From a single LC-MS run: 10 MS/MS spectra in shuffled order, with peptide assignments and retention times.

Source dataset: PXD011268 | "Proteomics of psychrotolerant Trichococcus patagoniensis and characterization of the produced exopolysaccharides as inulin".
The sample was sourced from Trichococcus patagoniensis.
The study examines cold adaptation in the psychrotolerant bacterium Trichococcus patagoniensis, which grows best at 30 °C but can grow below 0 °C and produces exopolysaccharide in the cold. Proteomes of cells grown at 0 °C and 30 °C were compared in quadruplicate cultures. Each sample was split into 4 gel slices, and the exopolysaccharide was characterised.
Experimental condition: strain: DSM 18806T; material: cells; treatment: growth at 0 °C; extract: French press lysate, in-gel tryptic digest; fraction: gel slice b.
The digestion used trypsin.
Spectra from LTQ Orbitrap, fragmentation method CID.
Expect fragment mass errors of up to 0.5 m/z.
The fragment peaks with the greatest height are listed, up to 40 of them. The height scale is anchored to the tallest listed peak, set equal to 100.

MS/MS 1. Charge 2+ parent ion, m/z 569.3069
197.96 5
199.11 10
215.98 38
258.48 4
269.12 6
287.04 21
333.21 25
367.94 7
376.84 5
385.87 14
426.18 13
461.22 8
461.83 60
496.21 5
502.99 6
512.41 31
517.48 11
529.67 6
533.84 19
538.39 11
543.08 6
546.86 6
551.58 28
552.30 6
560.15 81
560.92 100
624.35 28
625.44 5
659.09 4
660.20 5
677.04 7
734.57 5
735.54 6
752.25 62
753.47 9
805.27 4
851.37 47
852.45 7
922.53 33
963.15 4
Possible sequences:
1) NTAVQYKGTR - 0.99
Fragment matches: 197.96 (b2-H2O) | 199.11 (b2-NH3) | 215.98 (b2) | 269.12 (b3-H2O) | 287.04 (b3) | 333.21 (y3) | 376.84 (y6++) | 385.87 (b4) | 426.18 (y7++) | 461.22 (y4) | 461.83 (y8++) | 496.21 (b5-H2O) | 512.41 (y9++) | 560.15 (precursor-H2O++) | 624.35 (y5) | 625.44 (y5 iso1) | 659.09 (b6-H2O) | 660.20 (b6-NH3) | 677.04 (b6) | 752.25 (y6) | 805.27 (b7) | 851.37 (y7) | 852.45 (y7 iso1) | 922.53 (y8)
Recorded at 8.9 min

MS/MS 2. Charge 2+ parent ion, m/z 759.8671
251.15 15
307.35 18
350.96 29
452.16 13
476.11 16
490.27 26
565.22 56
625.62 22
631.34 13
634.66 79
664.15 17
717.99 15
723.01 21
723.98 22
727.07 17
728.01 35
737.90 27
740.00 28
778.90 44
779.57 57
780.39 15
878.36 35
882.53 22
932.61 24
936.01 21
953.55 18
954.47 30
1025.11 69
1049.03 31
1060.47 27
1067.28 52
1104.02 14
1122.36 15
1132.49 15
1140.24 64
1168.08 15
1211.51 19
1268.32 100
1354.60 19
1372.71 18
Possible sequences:
1) SYGADM[Oxidation]VDVLTGFK - 0.99
Fragment matches: 251.15 (b2) | 350.96 (y3 or a4) | 452.16 (y4) | 476.11 (b5-H2O) | 565.22 (y5) | 625.62 (y12-H2O++) | 634.66 (y12++) | 664.15 (y6) | 740.00 (b7) | 779.57 (y7) | 780.39 (y7 iso1) | 878.36 (y8) | 1025.11 (y9) | 1067.28 (b10) | 1122.36 (y10-H2O) | 1140.24 (y10) | 1211.51 (y11) | 1268.32 (y12) | 1354.60 (b13-H2O)
Recorded at 36.6 min

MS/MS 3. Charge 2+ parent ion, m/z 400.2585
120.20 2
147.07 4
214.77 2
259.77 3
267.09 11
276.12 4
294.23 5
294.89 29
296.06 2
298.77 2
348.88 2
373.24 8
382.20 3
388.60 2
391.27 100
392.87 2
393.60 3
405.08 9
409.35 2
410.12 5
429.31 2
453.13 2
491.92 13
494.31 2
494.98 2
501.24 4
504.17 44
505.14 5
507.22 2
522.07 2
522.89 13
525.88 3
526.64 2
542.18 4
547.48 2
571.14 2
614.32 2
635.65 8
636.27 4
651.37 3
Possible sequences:
1) QGIQIIK - 0.98
Fragment matches: 147.07 (y1) | 373.24 (y3) | 391.27 (precursor-H2O++) | 410.12 (b4-NH3) | 501.24 (y4) | 614.32 (y5) | 636.27 (b6-NH3)
Recorded at 23.0 min

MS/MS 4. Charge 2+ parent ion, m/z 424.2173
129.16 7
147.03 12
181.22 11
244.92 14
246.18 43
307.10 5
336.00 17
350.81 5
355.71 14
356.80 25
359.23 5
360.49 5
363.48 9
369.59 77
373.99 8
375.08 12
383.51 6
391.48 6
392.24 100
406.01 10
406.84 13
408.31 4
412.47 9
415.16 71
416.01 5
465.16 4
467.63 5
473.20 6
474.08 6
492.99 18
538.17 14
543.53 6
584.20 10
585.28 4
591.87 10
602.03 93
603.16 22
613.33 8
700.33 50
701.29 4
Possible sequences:
1) M[Oxidation]PEVEVK - 0.99
Fragment matches: 147.03 (y1) | 244.92 (b2) | 246.18 (y2) | 350.81 (y6++) | 373.99 (b3) | 375.08 (y3) | 415.16 (precursor-H2O++) | 473.20 (b4) | 584.20 (b5-H2O) | 602.03 (b5) | 603.16 (y5) | 700.33 (y6)
Recorded at 12.1 min

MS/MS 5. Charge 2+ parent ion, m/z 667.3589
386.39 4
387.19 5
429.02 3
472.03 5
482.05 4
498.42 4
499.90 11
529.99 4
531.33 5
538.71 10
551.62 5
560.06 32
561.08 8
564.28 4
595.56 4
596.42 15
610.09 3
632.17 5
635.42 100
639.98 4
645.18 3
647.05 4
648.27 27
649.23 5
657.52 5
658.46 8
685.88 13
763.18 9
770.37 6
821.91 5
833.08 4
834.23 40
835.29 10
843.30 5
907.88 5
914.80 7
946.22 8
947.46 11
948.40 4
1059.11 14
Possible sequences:
1) AADEIADM[Oxidation]LIKK - 0.99
Fragment matches: 472.03 (a5) | 482.05 (b5-H2O) | 499.90 (b5) | 538.71 (y9++) | 596.42 (y10++) | 648.27 (y5) | 649.23 (y5 iso1) | 685.88 (b7) | 763.18 (y6) | 833.08 (b8) | 834.23 (y7) | 835.29 (y7 iso1) | 946.22 (b9) | 947.46 (y8) | 948.40 (y8 iso1) | 1059.11 (b10)
Recorded at 26.9 min

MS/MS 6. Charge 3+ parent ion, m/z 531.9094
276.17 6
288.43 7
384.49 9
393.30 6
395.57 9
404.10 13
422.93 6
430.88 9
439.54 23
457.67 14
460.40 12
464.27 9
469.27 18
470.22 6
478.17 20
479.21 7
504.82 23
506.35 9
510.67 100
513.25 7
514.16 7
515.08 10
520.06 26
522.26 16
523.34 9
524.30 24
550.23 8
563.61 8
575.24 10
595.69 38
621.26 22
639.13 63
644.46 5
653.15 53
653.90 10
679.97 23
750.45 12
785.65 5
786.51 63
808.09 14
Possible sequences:
1) C[Carbamidomethyl]KDFEKFDTM[Oxidation]TR - 0.99
Fragment matches: 395.57 (b6-H2O++) | 404.10 (b3) | 422.93 (y3) | 457.67 (y7++) | 469.27 (b7-H2O++) | 478.17 (b7++) | 513.25 (y8-H2O++) | 522.26 (y8++) | 524.30 (y4) | 595.69 (y9++) | 621.26 (y5-H2O) | 639.13 (y5) | 653.15 (y10++) | 786.51 (y6) | 808.09 (b6)
Recorded at 17.6 min

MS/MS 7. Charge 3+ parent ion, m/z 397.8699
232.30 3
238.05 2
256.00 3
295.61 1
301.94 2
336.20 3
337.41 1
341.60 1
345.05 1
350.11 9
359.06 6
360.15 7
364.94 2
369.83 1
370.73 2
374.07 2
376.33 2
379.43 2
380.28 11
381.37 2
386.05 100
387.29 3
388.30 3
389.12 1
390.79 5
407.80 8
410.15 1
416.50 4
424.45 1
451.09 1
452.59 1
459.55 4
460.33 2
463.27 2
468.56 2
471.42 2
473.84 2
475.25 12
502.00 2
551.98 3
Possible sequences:
1) VRVM[Oxidation]TNDQGR - 0.98
Fragment matches: 256.00 (b2) | 350.11 (b6-H2O++) | 360.15 (y3) | 407.80 (b7-H2O++) | 475.25 (y4)
Recorded at 7.2 min

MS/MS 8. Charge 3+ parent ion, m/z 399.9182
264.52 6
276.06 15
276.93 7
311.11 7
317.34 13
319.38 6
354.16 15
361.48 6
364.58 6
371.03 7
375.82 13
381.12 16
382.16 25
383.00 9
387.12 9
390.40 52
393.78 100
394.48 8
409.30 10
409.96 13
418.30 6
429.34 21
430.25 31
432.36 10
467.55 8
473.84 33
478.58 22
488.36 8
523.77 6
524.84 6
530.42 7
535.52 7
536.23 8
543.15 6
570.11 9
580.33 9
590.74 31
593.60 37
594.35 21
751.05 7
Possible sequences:
1) QIVEKGLLAAR - 0.99
Fragment matches: 317.34 (y3) | 375.82 (b7-H2O++) | 393.78 (precursor-H2O+++) | 429.34 (y8++) | 430.25 (y4) | 432.36 (b8-H2O++) | 535.52 (y10++) | 580.33 (b5-H2O)
Recorded at 22.4 min

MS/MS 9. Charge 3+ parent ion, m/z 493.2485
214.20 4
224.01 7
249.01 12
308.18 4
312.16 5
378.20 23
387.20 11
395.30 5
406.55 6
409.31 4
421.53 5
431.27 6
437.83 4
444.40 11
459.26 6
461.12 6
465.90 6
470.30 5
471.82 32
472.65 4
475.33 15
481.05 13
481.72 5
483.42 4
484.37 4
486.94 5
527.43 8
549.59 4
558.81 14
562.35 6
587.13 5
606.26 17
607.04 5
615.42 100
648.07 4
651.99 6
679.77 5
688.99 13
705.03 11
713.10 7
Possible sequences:
1) TM[Oxidation]IDLDGTPNKEK - 0.99
Fragment matches: 249.01 (b2) | 378.20 (y7-H2O++) | 387.20 (y7++ or y3-NH3) | 471.82 (b9-H2O++) | 481.05 (b9++) | 558.81 (y10++) | 606.26 (y11-H2O++) | 615.42 (y5 or y11++) | 688.99 (y12++) | 705.03 (b6)
Recorded at 16.8 min

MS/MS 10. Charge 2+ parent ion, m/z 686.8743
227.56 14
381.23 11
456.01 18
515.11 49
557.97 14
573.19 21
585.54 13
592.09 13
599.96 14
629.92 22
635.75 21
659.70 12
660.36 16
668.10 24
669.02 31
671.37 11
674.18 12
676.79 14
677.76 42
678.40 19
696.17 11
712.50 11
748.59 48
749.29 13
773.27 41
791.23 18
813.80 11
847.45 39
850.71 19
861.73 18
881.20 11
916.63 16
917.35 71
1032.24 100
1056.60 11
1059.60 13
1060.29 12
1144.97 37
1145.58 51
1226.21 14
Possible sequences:
1) INLDGSIEDVAVK - 0.99
Fragment matches: 456.01 (b4) | 573.19 (y11++) | 599.96 (b6) | 660.36 (y6) | 677.76 (precursor-H2O++) | 696.17 (b7-NH3) | 773.27 (y7) | 917.35 (y9) | 1032.24 (y10) | 1145.58 (y11) | 1226.21 (b12)
Recorded at 32.2 min